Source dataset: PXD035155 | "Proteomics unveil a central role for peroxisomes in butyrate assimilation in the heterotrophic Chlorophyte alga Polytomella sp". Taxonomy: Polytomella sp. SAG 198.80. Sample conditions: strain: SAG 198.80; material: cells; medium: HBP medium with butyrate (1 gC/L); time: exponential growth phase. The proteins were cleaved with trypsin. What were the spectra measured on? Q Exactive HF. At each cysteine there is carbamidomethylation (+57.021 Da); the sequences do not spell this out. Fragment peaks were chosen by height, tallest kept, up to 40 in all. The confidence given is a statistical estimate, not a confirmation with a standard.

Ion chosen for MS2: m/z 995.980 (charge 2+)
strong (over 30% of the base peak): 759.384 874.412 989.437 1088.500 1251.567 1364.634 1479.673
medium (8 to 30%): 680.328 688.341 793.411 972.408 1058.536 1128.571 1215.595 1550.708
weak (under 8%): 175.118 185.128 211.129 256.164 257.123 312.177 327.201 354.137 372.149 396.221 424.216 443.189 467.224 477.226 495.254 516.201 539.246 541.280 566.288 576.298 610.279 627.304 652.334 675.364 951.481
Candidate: ALAANADLYVN[Deamidated]DAFGTAHR
Estimated probability: 0.99
PTMs: deamidation on N11; Formula: C87H131N25O29; Explained intensity: 83%; Bond coverage: 15 of 18; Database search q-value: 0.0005; Neutral mass: 1989.945 Da; Order not shown by the fragments: A1-L2, G15-A17
Fragment ions: 175.118 -> y1, 185.128 -> b2, 256.164 -> b3, 257.123 -> internal AAN, 312.177 -> y2, 327.201 -> b4, 372.149 -> internal ANAD, 424.216 -> b5-NH3, 495.254 -> b6-NH3, 541.280 -> y5, 610.279 -> b7-NH3, 627.304 -> b7, 688.341 -> y6, 759.384 -> y7, 874.412 -> y8, 972.408 -> y9-NH3, 989.437 -> y9, 1088.500 -> y10, 1251.567 -> y11, 1364.634 -> y12, 1479.673 -> y13, 1550.708 -> y14